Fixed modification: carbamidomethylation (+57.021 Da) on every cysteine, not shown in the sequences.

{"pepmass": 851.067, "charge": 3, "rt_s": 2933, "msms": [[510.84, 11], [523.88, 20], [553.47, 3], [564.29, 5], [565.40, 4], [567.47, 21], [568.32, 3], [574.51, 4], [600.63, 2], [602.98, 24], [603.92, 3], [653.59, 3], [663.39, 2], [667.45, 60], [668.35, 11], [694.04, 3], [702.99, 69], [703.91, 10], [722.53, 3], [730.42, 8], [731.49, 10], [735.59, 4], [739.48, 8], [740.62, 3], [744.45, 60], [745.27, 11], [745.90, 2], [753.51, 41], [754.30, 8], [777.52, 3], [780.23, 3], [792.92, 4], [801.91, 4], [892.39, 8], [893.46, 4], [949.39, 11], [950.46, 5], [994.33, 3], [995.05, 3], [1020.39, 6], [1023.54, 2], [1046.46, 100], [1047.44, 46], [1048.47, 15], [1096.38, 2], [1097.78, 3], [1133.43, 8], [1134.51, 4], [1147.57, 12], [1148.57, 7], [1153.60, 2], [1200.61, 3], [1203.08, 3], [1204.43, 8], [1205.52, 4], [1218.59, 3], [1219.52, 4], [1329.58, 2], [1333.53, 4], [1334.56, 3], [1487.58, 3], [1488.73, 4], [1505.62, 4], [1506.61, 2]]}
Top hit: [Formyl]-SIEMHHEQLAEATPGDNVGFNVK
Est. probability: 45%
Competing matches: S[Formyl]IEMHHEQLAEATPGDNVGFNVK (confidence 35%)
Observed mass: 2550.179 Da
Labelled peaks, assuming the first: 510.84 (b8++) | 523.88 (y10++) | 564.29 (y5) | 567.47 (b9++) | 602.98 (b10++) | 663.39 (y6) | 667.45 (b11++) | 702.99 (b12++) | 731.49 (b20+++) | 744.45 (b13-H2O++) | 753.51 (b13++) | 801.91 (b14++) | 892.39 (y8) | 893.46 (y8 iso1) | 949.39 (y9) | 950.46 (y9 iso1) | 994.33 (b18++) | 1020.39 (b8) | 1046.46 (y10) | 1047.44 (y10 iso1) | 1096.38 (b20++) | 1133.43 (b9) | 1134.51 (b9 iso1) | 1147.57 (y11) | 1148.57 (y11 iso1) | 1203.08 (b22++) | 1204.43 (b10) | 1205.52 (b10 iso1) | 1329.58 (y13-H2O) | 1333.53 (b11) | 1334.56 (b11 iso1) | 1487.58 (b13-H2O) | 1505.62 (b13) | 1506.61 (b13 iso1)

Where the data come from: Sample origin: Trypanosoma cruzi Dm28c. The study looks for protein interactors of the mRNA export factors TcSub2 and TceIF4AIII in Trypanosoma cruzi, to find new parts of the trypanosome mRNA maturation and export machinery. Each bait purification is paired with a wild-type control purification. Sample conditions: strain: Dm28c; treatment: pull-down bait TcSub2. The sample was digested using trypsin. Analysis was carried out on LTQ Orbitrap XL ETD. The fragment scans are low resolution (about ±0.5 m/z).